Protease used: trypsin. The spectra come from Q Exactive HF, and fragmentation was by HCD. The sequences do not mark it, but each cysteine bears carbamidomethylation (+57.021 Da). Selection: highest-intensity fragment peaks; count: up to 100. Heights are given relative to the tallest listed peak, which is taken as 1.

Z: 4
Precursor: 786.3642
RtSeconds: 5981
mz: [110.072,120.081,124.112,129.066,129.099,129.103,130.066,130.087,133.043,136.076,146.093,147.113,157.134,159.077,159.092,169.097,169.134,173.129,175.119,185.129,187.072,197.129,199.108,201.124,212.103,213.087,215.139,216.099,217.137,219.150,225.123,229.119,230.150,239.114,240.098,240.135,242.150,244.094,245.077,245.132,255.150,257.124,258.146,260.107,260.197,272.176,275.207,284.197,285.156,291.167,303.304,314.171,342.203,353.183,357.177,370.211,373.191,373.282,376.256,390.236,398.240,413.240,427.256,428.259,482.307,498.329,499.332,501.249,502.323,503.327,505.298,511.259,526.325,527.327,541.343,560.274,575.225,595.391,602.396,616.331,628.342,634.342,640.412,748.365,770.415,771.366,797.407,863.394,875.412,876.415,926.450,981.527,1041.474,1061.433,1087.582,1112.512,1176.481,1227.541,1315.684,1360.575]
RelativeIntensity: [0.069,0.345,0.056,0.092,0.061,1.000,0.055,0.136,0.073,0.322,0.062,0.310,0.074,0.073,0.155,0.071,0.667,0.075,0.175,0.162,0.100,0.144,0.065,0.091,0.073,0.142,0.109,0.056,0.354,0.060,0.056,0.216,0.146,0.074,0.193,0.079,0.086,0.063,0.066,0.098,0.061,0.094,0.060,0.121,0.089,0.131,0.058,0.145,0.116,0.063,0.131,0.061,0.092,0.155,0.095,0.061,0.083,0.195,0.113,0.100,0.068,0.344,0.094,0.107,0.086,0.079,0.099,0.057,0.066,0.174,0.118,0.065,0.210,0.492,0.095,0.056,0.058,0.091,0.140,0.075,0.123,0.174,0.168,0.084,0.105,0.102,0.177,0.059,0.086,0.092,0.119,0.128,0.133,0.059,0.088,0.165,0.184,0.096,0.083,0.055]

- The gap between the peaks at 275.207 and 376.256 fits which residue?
  Measured gap 101.049 versus residue mass 101.048: a match to threonine (T).

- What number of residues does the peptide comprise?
  Residues: 25.

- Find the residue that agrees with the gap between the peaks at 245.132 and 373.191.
  The residue matching the gap of 128.059 is glutamine (Q), residue mass 128.059.

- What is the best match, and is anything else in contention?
  LMQQLQDLEECREELDADEYEETKK, 0.99

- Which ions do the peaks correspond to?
  129.10 y1-H2O | 130.09 y1-NH3 | 133.04 immonium C(cam) | 136.08 immonium Y | 147.11 y1 | 217.14 a2 | 245.13 b2 | 275.21 y2 | 373.19 b3 | 376.26 y3 | 501.25 b4 | 505.30 y4 | 616.33 y5-H2O | 634.34 y5 | 797.41 y6 | 926.45 y7 | 1041.47 y8 | 1112.51 y9 | 1227.54 y10

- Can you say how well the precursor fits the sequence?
  The theoretical m/z is 786.3602, which gives an error of +5.0 ppm.